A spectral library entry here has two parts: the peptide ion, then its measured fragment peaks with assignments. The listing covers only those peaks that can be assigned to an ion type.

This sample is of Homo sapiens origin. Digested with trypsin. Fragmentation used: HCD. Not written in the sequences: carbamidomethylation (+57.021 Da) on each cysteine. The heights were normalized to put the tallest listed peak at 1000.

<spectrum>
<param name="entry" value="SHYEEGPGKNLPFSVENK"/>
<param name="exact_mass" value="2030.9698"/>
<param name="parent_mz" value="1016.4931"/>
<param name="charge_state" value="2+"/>
<peaks>
<p mz="129.102" height="171" label="y(1)-H2O+"/>
<p mz="147.113" height="65" label="y(1)+"/>
<p mz="197.103" height="101" label="a(2)+"/>
<p mz="217.133" height="44" label="int(PF-CO)"/>
<p mz="225.098" height="1000" label="b(2)+"/>
<p mz="244.129" height="86" label="y(2)-NH3+"/>
<p mz="245.128" height="62" label="int(PF)"/>
<p mz="261.156" height="274" label="y(2)+"/>
<p mz="283.177" height="65" label="int(PGK)"/>
<p mz="301.130" height="48" label="int(HY)"/>
<p mz="314.150" height="53" label="int(PFS-H2O)"/>
<p mz="332.161" height="93" label="int(PFS)"/>
<p mz="370.151" height="66" label="b(3)-H2O+"/>
<p mz="372.188" height="204" label="y(3)-H2O+"/>
<p mz="388.162" height="522" label="b(3)+"/>
<p mz="390.198" height="159" label="y(3)+"/>
<p mz="422.155" height="36" label="int(YEE)"/>
<p mz="431.230" height="38" label="int(PFSV)"/>
<p mz="489.210" height="39" label="a(4)+"/>
<p mz="489.267" height="85" label="y(4)+"/>
<p mz="510.305" height="42" label="int(PGKNL)"/>
<p mz="517.204" height="288" label="b(4)+"/>
<p mz="560.270" height="86" label="int(PFSVE)"/>
<p mz="576.299" height="145" label="y(5)+"/>
<p mz="618.253" height="55" label="a(5)+"/>
<p mz="646.246" height="210" label="b(5)+"/>
<p mz="685.258" height="34" label="b(6)-H2O+"/>
<p mz="703.268" height="143" label="b(6)+"/>
<p mz="723.368" height="47" label="y(6)+"/>
<p mz="802.410" height="40" label="y(7)-H2O+"/>
<p mz="803.395" height="86" label="y(7)-NH3+"/>
<p mz="820.421" height="460" label="y(7)+"/>
<p mz="857.348" height="34" label="b(8)+"/>
<p mz="904.445" height="85" label="y(16)++"/>
<p mz="933.506" height="66" label="y(8)+"/>
<p mz="972.977" height="34" label="y(17)++"/>
<p mz="985.439" height="87" label="b(9)+"/>
<p mz="1007.983" height="64" label="prec-NH3++"/>
<p mz="1047.554" height="69" label="y(9)+"/>
<p mz="1081.478" height="51" label="b(10)-H2O+"/>
<p mz="1099.483" height="81" label="b(10)+"/>
<p mz="1184.577" height="65" label="a(11)+"/>
<p mz="1212.564" height="191" label="b(11)+"/>
<p mz="1329.716" height="99" label="y(12)+"/>
<p mz="1386.736" height="130" label="y(13)+"/>
<p mz="1515.789" height="47" label="y(14)+"/>
<p mz="1644.817" height="65" label="y(15)+"/>
<p mz="1807.900" height="34" label="y(16)+"/>
<p mz="1808.903" height="51" label="y(16)+ isotope"/>
</peaks>
</spectrum>
ID confidence: 0.99

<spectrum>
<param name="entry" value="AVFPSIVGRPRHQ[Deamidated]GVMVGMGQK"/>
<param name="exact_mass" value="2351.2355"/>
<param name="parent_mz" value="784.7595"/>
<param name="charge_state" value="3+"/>
<peaks>
<p mz="171.113" height="1000" label="b(2)+"/>
<p mz="257.161" height="287" label="y(2)-H2O+"/>
<p mz="258.144" height="455" label="y(2)-NH3+"/>
<p mz="275.171" height="131" label="y(2)+"/>
<p mz="280.166" height="144" label="int(PSI-H2O)"/>
<p mz="298.178" height="109" label="int(PSI)"/>
<p mz="332.194" height="356" label="y(3)+"/>
<p mz="463.236" height="115" label="y(4)+"/>
<p mz="520.256" height="822" label="y(5)+"/>
<p mz="610.371" height="282" label="int(PSIVGR)"/>
<p mz="619.326" height="367" label="y(6)+"/>
<p mz="679.029" height="142" label="y(19)+++"/>
<p mz="679.360" height="308" label="y(19)+++ isotope"/>
<p mz="750.362" height="430" label="y(7)+"/>
<p mz="819.923" height="313" label="y(15)++"/>
<p mz="869.460" height="344" label="y(16)++"/>
<p mz="906.458" height="510" label="y(9)+"/>
<p mz="925.994" height="121" label="y(17)++"/>
<p mz="969.518" height="501" label="y(18)++"/>
<p mz="1009.526" height="320" label="y(19)-NH3++"/>
<p mz="1018.045" height="374" label="y(19)++"/>
<p mz="1018.544" height="598" label="y(19)++ isotope"/>
</peaks>
</spectrum>
ID confidence: 0.85

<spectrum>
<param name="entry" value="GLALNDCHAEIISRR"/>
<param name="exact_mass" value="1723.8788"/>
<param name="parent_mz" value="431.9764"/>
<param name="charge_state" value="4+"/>
<peaks>
<p mz="110.072" height="180" label="H immonium"/>
<p mz="143.118" height="1000" label="a(2)+"/>
<p mz="157.134" height="389" label="int(LA-CO)"/>
<p mz="171.113" height="350" label="b(2)+"/>
<p mz="175.119" height="143" label="y(1)+"/>
<p mz="185.129" height="114" label="int(LA)"/>
<p mz="228.134" height="42" label="int(LN)"/>
<p mz="242.150" height="61" label="b(3)+"/>
<p mz="422.755" height="48" label="y(7)++"/>
<p mz="457.559" height="134" label="y(11)+++"/>
<p mz="491.285" height="88" label="y(8)++"/>
<p mz="495.254" height="124" label="y(12)+++"/>
<p mz="518.933" height="78" label="y(13)+++"/>
<p mz="567.282" height="55" label="b(6)-NH3+"/>
<p mz="628.812" height="212" label="y(10)++"/>
<p mz="677.322" height="102" label="y(11)-NH3++"/>
<p mz="685.834" height="685" label="y(11)++"/>
<p mz="742.374" height="46" label="y(12)++"/>
</peaks>
</spectrum>
ID confidence: 0.99